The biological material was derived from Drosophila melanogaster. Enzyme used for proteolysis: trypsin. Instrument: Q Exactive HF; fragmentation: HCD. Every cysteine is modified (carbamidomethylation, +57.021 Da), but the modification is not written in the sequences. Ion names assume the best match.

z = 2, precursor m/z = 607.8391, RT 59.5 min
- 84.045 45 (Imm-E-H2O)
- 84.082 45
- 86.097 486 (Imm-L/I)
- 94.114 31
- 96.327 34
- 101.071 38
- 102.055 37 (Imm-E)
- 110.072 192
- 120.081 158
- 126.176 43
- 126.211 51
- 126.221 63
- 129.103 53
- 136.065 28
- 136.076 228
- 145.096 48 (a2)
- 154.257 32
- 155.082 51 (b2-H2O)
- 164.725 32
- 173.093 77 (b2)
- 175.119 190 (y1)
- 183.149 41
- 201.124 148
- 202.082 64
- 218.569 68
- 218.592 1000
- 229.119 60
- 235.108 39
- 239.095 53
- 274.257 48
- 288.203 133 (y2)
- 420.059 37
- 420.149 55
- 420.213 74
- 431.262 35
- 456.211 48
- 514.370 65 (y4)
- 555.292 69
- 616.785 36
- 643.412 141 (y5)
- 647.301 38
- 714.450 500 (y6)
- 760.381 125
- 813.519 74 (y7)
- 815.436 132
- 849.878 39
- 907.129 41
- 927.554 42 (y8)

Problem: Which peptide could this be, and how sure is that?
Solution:
* ATDNVAEIILR (99%)

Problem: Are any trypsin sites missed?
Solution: No missed sites.

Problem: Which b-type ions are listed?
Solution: b2.

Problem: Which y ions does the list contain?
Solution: y1, y2, y4, y5, y6, y7 and y8.